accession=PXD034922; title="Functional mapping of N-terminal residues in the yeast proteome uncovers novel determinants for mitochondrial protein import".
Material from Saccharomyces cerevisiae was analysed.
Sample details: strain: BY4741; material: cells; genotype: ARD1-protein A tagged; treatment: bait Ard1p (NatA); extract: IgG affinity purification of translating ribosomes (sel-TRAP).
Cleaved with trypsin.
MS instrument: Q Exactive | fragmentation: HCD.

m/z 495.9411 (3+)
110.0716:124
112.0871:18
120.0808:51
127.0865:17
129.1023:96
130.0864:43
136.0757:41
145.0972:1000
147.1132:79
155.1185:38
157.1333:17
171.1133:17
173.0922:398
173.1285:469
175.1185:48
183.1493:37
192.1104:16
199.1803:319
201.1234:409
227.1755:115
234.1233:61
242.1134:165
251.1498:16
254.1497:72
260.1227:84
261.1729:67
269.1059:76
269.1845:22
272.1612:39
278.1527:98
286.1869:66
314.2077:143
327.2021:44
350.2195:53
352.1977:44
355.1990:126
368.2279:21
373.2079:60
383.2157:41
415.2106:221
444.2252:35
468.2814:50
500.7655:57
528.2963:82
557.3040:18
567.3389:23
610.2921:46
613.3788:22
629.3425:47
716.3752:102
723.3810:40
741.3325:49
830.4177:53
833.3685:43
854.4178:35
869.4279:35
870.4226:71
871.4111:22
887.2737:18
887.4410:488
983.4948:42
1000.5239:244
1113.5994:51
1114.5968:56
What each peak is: {"y1 +K": 147.1132, "y2 +M": 278.1527, "y3 +H": 415.2106, "y4 +L": 528.2963, "y5 +T": 629.3425, "y6 +S": 716.3752, "y7 +N": 830.4177, "y8 +G": 887.4410, "y8^2": 444.2252, "y9 +I": 1000.5239, "y9^2": 500.7655, "y10 +I": 1113.5994, "y10^2": 557.3040, "b2 +TA": 173.0922, "b3 +S": 260.1227, "b4 +I": 373.2079, "y1-H2O": 129.1023, "y1-NH3": 130.0864, "y8-H2O": 869.4279, "y9-NH3": 983.4948, "b3-H2O": 242.1134, "b4-H2O": 355.1990, "b5-H2O": 468.2814, "a2": 145.0972, "int(IG)": 171.1133, "int(SI-CO)": 173.1285, "int(II-CO)": 199.1803, "int(SI)": 201.1234, "int(II)": 227.1755, "int(LH)": 251.1498, "int(ASI-H2O)": 254.1497, "int(HM)": 269.1059, "int(ASI)": 272.1612, "int(SII)": 314.2077, "int(TLH)": 352.1977, "H immonium": 110.0716, "y10+i": 1114.5968}
Assignment: TASIIIGNSTLHMK, probability 99%
Modifications: none
Chemical formula: C64H112N18O20S
Error: -0.4 ppm
Share of listed intensity explained: 84%
Bonds covered: 12 of 13
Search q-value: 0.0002
Source protein: Antiviral helicase SKI2 (SKI2, P35207)
Taxon: Saccharomyces cerevisiae